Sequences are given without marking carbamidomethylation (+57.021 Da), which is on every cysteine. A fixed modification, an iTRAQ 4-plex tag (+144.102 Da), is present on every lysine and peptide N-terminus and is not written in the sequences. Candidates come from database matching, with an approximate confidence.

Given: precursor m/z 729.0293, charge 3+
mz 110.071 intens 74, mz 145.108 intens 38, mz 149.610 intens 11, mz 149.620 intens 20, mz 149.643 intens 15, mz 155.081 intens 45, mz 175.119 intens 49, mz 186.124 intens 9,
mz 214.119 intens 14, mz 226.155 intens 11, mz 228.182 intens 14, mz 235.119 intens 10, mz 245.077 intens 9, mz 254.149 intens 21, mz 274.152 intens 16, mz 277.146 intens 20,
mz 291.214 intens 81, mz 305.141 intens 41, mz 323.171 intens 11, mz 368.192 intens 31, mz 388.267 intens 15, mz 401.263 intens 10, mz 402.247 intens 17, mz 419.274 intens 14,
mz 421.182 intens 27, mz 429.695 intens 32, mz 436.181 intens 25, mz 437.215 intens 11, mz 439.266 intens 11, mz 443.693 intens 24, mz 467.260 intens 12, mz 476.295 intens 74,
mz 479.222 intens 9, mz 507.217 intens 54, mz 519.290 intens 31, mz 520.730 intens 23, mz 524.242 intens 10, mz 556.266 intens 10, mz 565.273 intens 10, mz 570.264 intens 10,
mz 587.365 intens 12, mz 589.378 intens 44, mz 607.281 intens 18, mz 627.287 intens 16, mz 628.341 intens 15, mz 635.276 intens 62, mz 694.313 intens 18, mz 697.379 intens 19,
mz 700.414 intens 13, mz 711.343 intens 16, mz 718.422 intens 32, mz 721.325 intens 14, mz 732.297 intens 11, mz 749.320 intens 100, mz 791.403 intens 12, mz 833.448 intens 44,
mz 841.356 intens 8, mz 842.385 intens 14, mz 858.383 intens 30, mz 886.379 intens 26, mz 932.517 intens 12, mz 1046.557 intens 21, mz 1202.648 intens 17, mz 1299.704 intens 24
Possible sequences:
#1 CMAQNHPGVNVDELGQK [high, 99%]
Mods: only the fixed ones; Chemical formula: C85[13C]6H149N27[15N]2O29S2; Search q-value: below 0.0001; From protein: Mucin-2 (Muc5b, E9Q5I3); Taxon: Mus musculus; Residues whose order the peaks leave open: none
Explained peaks: {"y1": 291.214, "y2": 419.274, "y3": 476.295, "y4": 589.378, "y5": 718.422, "y6": 833.448, "y7": 932.517, "y8": 1046.557, "y10": 1202.648, "y11": 1299.704, "b1": 305.141, "b2": 436.181, "b3": 507.217, "b4": 635.276, "b5": 749.320, "b6": 886.379, "b6++": 443.693, "b8++": 520.730, "b9++": 570.264, "b10++": 627.287, "y2-H2O": 401.263, "y2-NH3": 402.247, "y5-H2O": 700.414, "b5-NH3": 732.297, "a1": 277.146, "a3": 479.222, "a4": 607.281, "a5": 721.325, "a6": 858.383, "int(PG)": 155.081, "int(VN-CO)": 186.124, "int(VN)": 214.119, "int(HP)": 235.119, "int(DE)": 245.077, "int(PGV)": 254.149, "int(PGVN)": 368.192, "int(PGVNV)": 467.260, "imm(H)": 110.071, "cleaved tag": 145.108}

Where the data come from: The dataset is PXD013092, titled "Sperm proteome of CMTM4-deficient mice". The sample material stems from Mus musculus. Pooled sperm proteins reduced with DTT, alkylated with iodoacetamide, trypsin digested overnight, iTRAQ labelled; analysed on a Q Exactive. Sample details: material: sperm; itraq mix: Cmtm4 knockout and wild type. Proteins were cut into peptides with trypsin. Note that the instrument was Q Exactive.